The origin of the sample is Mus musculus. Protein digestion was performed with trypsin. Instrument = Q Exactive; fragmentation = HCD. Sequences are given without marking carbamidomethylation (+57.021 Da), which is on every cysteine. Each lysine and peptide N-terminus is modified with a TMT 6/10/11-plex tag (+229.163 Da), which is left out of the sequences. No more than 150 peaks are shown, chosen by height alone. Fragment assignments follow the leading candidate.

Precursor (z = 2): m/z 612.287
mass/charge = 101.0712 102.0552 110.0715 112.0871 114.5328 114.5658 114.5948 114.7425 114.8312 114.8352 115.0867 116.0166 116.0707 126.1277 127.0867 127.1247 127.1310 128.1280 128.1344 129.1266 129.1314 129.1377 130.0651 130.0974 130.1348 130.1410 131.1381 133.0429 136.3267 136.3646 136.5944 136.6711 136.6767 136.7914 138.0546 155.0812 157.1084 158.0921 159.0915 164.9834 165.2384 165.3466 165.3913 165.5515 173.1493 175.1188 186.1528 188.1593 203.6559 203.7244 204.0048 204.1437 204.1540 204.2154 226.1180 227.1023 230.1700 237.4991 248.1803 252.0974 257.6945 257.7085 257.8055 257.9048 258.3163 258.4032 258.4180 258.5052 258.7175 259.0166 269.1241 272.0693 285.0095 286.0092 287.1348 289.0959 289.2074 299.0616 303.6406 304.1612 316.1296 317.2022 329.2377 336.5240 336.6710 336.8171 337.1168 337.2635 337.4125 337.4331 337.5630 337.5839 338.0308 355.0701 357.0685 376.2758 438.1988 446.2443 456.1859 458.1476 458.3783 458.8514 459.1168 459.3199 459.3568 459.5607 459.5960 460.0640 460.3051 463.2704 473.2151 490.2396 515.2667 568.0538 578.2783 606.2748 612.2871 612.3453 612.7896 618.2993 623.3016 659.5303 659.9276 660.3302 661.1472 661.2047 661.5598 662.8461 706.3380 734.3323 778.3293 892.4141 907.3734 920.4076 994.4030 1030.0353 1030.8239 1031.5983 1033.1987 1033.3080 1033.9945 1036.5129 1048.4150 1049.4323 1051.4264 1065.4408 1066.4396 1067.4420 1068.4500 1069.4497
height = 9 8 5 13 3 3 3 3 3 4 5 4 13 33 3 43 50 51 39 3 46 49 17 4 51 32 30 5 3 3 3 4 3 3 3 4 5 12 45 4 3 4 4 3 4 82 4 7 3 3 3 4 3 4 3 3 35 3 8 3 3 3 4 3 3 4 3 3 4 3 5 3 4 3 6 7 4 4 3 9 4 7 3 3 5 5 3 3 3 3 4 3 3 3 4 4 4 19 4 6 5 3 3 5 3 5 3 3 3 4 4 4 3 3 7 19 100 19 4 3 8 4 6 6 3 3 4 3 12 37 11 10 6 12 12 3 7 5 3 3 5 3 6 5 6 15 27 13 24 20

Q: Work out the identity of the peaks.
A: y1 175.1188, y2 304.1612, y3 490.2396, y4 618.2993, y5 778.3293, y6 907.3734, b1 317.2022, b2 446.2443, b3 606.2748, b4 734.3323, b5 920.4076, y1-H2O 157.1084, y1-NH3 158.0921, y2-NH3 287.1348, y3-NH3 473.2151, a1 289.2074, a3 578.2783, a4 706.3380, a5 892.4141, prec(2+) 612.2871, Q immonium 101.0712, E immonium 102.0552, R-NH3 immonium 112.0871, C(cam) immonium 133.0429, W immonium 159.0915, cleaved tag 230.1700, reporter ion 126.1277, reporter ion 127.1247, reporter ion 127.1310, reporter ion 128.1280, reporter ion 128.1344, reporter ion 129.1266, reporter ion 129.1314, reporter ion 129.1377, reporter ion 130.1348, reporter ion 130.1410, reporter ion 131.1381, prec(2+) isotope 612.7896

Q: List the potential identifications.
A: SECQWER, 99%

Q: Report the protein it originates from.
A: Tetratricopeptide repeat protein 7B (Ttc7b, E9Q6P5), residues 19 to 25.

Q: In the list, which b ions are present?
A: b1, b2, b3, b4 and b5.

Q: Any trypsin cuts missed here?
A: It has none.